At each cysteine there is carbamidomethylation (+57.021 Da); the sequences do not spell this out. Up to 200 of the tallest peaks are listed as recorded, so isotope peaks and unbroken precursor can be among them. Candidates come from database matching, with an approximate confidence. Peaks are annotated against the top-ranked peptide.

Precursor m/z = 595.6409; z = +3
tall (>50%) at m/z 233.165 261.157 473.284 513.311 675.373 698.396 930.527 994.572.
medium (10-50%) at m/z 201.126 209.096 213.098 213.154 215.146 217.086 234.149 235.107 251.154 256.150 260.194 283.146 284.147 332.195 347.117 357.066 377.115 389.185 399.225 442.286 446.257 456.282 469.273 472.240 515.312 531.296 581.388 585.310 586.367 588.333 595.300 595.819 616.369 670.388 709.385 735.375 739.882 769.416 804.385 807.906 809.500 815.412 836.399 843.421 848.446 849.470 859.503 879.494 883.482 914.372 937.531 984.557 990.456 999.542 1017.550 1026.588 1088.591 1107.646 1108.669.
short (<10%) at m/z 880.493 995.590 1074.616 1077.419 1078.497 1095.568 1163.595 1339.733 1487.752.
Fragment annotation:
260.194 y2 +LK
581.388 y5 +LHA
809.500 y7 +DL
937.531 y9 +GA
469.273 y9^2
994.572 y10 +G
1107.646 y11 +L
1339.733 y13 +TM
807.906 y15^2 +CD
843.421 y16^2 +A
Peptide candidates:
- VACDTMLGGADLLHALK (99%)
Precursor mass error: +2.7 ppm
Intensity explained: 15%
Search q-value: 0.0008
Measured neutral mass: 1783.901 Da
Order taken from the database: C3-D4, T5-M6, G9-A10, D11-L12, L13-A15, L16-K17

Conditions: Species of origin: Oncorhynchus mykiss. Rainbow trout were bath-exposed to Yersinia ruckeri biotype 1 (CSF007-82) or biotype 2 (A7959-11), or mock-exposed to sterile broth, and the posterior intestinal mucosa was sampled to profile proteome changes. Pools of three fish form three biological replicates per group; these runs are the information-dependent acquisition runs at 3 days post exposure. Sample conditions: material: posterior intestinal mucosa; treatment: Yersinia ruckeri biotype 2 (A7959-11) bath exposure; time: 3 days post exposure; extract: FASP tryptic digest. Protease: trypsin. Spectra were acquired on TripleTOF 5600.